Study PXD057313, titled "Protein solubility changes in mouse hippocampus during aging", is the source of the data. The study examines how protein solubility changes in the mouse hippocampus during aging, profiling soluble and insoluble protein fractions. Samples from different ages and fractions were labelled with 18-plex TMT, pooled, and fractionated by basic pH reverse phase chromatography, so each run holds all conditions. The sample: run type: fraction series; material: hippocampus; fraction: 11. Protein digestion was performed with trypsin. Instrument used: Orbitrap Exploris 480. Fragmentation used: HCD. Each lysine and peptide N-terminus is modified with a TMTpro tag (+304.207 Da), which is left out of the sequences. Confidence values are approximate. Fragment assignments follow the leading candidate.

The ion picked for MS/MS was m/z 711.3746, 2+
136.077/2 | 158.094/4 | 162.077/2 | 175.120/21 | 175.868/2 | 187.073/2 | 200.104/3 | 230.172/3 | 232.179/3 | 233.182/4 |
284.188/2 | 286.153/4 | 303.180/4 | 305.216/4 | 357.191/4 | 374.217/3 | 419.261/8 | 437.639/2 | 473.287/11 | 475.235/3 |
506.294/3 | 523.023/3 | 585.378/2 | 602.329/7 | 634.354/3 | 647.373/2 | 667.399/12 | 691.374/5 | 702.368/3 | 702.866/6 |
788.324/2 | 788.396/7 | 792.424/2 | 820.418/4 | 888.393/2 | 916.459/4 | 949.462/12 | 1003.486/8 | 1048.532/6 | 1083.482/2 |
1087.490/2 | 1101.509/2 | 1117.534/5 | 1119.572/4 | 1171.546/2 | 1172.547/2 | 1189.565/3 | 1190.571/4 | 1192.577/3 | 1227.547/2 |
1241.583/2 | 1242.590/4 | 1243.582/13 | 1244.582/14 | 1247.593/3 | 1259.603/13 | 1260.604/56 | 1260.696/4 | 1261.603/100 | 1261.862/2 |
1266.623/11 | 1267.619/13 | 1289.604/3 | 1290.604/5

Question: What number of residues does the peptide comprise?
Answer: 10 residues long.

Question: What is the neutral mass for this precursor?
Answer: Multiplying (m/z − 1.00728) by 2 gives a neutral mass of 1420.735 Da.

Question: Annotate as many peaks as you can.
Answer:
175.120  y1 +R
303.180  y2 +Q
374.217  y3 +A
473.287  y4 +V
602.329  y5 +E
788.396  y7 +GE
916.459  y8 +Q
1003.486  y9 +S
419.261  b1 +N
506.294  b2 +S
634.354  b3 +Q
691.374  b4 +G
820.418  b5 +E
949.462  b6 +E
1048.532  b7 +V
1119.572  b8 +A
158.094  y1-NH3
286.153  y2-NH3
357.191  y3-NH3
792.424  a5
702.368  precursor-H2O^2+
702.866  precursor-NH3^2+
305.216  intact tag

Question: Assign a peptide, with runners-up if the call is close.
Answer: NSQGEEVAQR
Conf.: very high, 99%

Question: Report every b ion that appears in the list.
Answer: b1, b2, b3, b4, b5, b6, b7 and b8.

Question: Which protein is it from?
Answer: Lamin-B1 (Lmnb1, P14733), residues 534 to 543.

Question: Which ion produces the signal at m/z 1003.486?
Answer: At m/z 1003.486: y9, corresponding to the last 9 residues (SQGEEVAQR), charge 1+.

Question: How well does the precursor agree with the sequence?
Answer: theoretical_mz=711.3688; error=+8.1 ppm.